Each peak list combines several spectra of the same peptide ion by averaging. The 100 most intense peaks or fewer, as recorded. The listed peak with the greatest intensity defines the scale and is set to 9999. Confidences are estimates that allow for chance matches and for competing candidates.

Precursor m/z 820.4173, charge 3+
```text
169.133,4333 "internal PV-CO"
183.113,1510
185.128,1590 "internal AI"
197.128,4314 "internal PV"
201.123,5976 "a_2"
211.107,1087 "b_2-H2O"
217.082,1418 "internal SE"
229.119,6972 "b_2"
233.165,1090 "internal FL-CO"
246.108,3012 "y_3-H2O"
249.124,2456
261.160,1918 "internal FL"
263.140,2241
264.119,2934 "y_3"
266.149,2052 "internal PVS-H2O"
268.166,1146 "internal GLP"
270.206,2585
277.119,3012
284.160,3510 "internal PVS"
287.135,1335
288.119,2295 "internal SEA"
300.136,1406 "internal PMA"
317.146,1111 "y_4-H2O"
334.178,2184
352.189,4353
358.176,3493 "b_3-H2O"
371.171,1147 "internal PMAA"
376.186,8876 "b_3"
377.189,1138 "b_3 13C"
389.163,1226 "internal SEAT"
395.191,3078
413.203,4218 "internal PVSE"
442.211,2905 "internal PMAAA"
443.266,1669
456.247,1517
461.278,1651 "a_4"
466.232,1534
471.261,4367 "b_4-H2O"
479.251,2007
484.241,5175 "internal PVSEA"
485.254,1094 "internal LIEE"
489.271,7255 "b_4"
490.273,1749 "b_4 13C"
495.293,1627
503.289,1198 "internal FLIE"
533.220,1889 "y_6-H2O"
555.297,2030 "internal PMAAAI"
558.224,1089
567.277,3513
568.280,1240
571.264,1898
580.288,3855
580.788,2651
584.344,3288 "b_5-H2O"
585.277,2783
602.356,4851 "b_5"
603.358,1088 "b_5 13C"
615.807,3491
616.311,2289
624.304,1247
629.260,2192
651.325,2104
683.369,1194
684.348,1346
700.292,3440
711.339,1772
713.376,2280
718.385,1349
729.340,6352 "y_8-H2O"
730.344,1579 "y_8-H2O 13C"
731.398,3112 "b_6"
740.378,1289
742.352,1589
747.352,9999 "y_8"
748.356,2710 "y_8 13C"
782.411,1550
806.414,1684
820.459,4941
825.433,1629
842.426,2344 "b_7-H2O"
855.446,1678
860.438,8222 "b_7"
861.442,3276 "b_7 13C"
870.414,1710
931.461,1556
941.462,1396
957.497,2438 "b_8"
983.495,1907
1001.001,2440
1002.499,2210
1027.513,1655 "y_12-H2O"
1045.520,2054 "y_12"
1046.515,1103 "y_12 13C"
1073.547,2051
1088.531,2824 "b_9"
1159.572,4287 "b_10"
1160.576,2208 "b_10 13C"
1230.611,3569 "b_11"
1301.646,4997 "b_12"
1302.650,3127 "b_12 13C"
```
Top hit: EVFLIEEPMAAAIGAGLPVSEATGS
Confidence: 0.98
Runners-up: n/a
Matched intensity: 63% | Bonds covered: 14 of 24

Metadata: Taxonomy: Escherichia coli. Ions fragmented via HCD.